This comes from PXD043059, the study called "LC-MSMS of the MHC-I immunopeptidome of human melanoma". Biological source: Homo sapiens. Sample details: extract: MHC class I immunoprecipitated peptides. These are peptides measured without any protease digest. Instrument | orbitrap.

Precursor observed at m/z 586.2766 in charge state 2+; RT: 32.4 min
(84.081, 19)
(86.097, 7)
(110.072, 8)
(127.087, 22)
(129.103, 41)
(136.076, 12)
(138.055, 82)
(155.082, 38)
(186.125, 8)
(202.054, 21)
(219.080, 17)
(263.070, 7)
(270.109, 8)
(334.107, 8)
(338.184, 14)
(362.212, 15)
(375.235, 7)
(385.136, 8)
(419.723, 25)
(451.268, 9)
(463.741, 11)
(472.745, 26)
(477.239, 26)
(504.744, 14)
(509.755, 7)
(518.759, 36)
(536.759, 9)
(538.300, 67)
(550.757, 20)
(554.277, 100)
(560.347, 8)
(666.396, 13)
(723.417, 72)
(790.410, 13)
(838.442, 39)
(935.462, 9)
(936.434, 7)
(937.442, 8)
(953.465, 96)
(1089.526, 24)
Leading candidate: AM(ox)DDGKSIRY - 99%
Elemental formula: C48H78N14O18S
Theoretical neutral mass: 1170.5339 Da
Precursor error: +4.0 ppm
Cleavages seen: 8 of 9
Protein: Unconventional myosin-IXa (MYO9A, B2RTY4)
Position in protein: 1913-1922
Ions assigned:
(84.081, 19) immonium K-NH3
(86.097, 7) immonium L/I
(110.072, 8) unknown
(127.087, 22) unknown
(129.103, 41) unknown
(136.076, 12) immonium Y
(138.055, 82) unknown
(155.082, 38) b2-CH4SO
(186.125, 8) int(GK)
(202.054, 21) unknown
(219.080, 17) b2
(263.070, 7) int(M(ox)D)
(270.109, 8) b3-CH4SO
(334.107, 8) b3
(338.184, 14) y2
(362.212, 15) y6++
(375.235, 7) unknown
(385.136, 8) b4-CH4SO
(419.723, 25) y7++
(451.268, 9) y3
(463.741, 11) unknown
(472.745, 26) unknown
(477.239, 26) y8++
(504.744, 14) unknown
(509.755, 7) unknown
(518.759, 36) y9-CH4SO++
(536.759, 9) unknown
(538.300, 67) y4
(550.757, 20) y9++
(554.277, 100) precursor-CH4SO++
(560.347, 8) unknown
(666.396, 13) y5
(723.417, 72) y6
(790.410, 13) unknown
(838.442, 39) y7
(935.462, 9) y8-H2O
(936.434, 7) unknown
(937.442, 8) unknown
(953.465, 96) y8
(1089.526, 24) unknown